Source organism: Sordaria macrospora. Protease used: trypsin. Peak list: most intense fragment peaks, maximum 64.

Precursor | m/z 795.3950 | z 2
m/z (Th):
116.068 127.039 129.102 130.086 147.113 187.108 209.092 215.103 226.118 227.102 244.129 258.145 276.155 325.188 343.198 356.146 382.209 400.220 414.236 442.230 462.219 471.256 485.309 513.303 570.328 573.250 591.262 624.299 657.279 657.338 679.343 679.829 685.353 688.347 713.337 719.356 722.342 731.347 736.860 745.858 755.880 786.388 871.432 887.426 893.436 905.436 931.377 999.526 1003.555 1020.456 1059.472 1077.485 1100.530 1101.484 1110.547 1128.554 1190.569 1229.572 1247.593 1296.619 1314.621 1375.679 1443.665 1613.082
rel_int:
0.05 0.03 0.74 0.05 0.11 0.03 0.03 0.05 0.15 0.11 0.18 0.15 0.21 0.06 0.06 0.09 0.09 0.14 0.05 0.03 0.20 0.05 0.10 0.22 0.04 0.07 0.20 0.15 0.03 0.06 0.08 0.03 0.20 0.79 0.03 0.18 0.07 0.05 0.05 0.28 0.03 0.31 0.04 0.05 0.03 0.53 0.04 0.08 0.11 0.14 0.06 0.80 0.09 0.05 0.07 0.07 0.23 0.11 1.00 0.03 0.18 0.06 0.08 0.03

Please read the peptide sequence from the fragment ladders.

Precursor (2+) at m/z 795.3950: neutral mass 1588.775 Da.

Reading the y ions from the C-terminus, with water plus a proton (19.018) as the start:
y1 147.113: +128.095 = K
y2 276.155: +129.042 = E
y(n) 462.219: +186.064 = a gap that fits W, or A + D, or E + G (order open)
y(n) 591.262: +129.043 = E
y(n) 719.356: +128.094 = K
y(n) 905.436: +186.080 = W
y(n) 1020.456: +115.020 = D
y(n) 1077.485: +57.029 = G
y(n) 1190.569: +113.084 = L/I
y(n) 1247.593: +57.024 = G
y(n) 1375.679: +128.086 = K
Intact peptide (MH+) less the final y ion: 214.10 = a gap that fits D + V (order open)

The b series goes from the N-terminus, and its starting value is a proton (1.007):
b2 215.103: +214.096 = a gap that fits D + V (order open)
b3 343.198: +128.095 = K
b4 400.220: +57.022 = G
b5 513.303: +113.083 = L/I
b6 570.328: +57.025 = G
b7 685.353: +115.025 = D
b8 871.432: +186.079 = W
b9 999.526: +128.094 = K
b(n) 1314.621: +315.095 = unidentified residues
b(n) 1443.665: +129.044 = E
Final b -> MH+ less water: 128.11 = K

Putting the steps together: [gap 214.096]KGLGDWKE[gap 186.064]EK. This is not a full sequence. I and L are not distinguished.

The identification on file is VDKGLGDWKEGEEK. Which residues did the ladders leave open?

214.096 Da is VD, whose residues add up to 214.095.
186.064 Da is GE, whose residues add up to 186.064.
Total: 1588.773 Da calculated, 1588.775 Da from the precursor.

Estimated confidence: high
Peaks accounted for:
1247.593  y11+
1077.485  y9+
688.347  y12++
129.102  y1-H2O+
905.436  y7+
786.388  precursor-H2O++
745.858  y13++
1190.569  y10+
513.303  b5+
276.155  y2+
462.219  y4+
591.262  y5+
685.353  b7+
244.129  internal DK
719.356  y6+
1314.621  b12+
258.145  y2-H2O+
624.299  y11++
400.220  b4+
1020.456  y8+
1229.572  y11-H2O+
147.113  y1+
485.309  a5+
382.209  b4-H2O+
1443.665  b13+
679.343  y12-H2O++
999.526  b9+
722.342  b13++
573.250  y5-H2O+
325.188  b3-H2O+
1059.472  y9-H2O+
343.198  b3+
1375.679  y12+
130.086  y1-NH3+
887.426  y7-H2O+
414.236  internal DKGL
736.860  y13-H2O++
215.103  b2+
871.432  b8+
570.328  b6+
187.108  a2+
1296.619  b12-H2O+
679.829  y12-NH3++
713.337  b13-H2O++